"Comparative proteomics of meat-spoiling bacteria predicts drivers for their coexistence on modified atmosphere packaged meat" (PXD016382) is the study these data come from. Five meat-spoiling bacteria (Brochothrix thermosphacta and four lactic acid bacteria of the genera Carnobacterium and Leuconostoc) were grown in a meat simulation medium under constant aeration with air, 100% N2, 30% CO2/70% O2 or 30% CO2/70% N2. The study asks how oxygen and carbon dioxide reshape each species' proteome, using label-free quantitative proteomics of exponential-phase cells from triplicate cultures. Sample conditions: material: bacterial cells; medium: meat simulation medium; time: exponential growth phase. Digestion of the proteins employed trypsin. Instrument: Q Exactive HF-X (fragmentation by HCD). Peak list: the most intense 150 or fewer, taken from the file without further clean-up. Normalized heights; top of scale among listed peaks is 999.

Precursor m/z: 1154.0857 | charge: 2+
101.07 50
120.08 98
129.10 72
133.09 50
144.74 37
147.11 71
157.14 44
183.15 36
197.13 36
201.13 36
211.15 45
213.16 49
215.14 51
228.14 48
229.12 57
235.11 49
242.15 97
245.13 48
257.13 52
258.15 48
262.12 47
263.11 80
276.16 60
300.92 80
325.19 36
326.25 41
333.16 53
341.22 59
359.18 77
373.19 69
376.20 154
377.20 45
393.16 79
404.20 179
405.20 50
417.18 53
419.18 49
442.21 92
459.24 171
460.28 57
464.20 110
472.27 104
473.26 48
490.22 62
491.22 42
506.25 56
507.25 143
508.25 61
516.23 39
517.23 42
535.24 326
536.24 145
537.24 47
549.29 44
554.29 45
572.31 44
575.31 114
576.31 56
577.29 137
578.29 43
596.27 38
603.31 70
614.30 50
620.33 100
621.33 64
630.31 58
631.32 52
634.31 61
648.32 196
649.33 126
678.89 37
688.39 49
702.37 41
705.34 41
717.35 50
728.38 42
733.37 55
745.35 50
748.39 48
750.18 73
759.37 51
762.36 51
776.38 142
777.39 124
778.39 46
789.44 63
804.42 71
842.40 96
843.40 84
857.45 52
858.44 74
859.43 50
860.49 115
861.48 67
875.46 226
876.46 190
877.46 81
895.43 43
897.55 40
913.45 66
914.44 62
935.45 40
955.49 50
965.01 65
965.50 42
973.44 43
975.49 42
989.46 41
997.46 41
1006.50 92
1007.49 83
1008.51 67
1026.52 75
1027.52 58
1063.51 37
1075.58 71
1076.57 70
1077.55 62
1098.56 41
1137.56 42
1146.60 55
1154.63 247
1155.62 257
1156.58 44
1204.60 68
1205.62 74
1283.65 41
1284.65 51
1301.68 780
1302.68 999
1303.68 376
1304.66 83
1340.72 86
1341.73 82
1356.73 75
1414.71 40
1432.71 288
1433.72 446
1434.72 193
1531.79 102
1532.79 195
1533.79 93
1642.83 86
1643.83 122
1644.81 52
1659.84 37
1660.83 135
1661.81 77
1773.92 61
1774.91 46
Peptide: AAGGFMIQVMPGATDATLDAIEK
Reliability: very high, 99%
Calculated mass: 2306.1287 Da; Precursor error: +12.2 ppm; Bonds covered: 16 of 22; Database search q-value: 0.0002; Taxon: Carnobacterium maltaromaticum
Annotated peaks: 147.11 y1 | 276.16 y2 | 460.28 y4 | 575.31 y5 | 688.39 y6 | 789.44 y7 | 860.49 y8 | 1076.57 y10 | 1204.60 y12 | 1301.68 y13 | 1432.71 y14 | 1531.79 y15 | 1659.84 y16 | 257.13 b4 | 404.20 b5 | 535.24 b6 | 648.32 b7 | 776.38 b8 | 875.46 b9 | 1006.50 b10 | 129.10 y1-H2O | 258.15 y2-H2O | 1283.65 y13-H2O | 1284.65 y13-NH3 | 1414.71 y14-H2O | 1642.83 y16-NH3 | 517.23 b6-H2O | 630.31 b7-H2O | 857.45 b9-H2O | 989.46 b10-NH3 | 376.20 a5 | 507.25 a6 | 620.33 a7 | 748.39 a8 | 262.12 internal-GGF | 333.16 internal-AGGF | 341.22 internal-IQV | 373.19 internal-MIQ | 393.16 internal-GGFM | 472.27 internal-MIQV | 101.07 imm. Q | 120.08 imm. F | 377.20 a5 13C | 405.20 b5 13C | 508.25 a6 13C | 536.24 b6 13C | 576.31 y5 13C | 649.33 b7 13C | 777.39 b8 13C | 778.39 b8 13C2 | 876.46 b9 13C | 877.46 b9 13C2 | 1007.49 b10 13C | 1008.51 b10 13C2 | 1205.62 y12 13C | 1302.68 y13 13C | 1303.68 y13 13C2 | 1433.72 y14 13C | 1434.72 y14 13C2 | 1643.83 y16-NH3 13C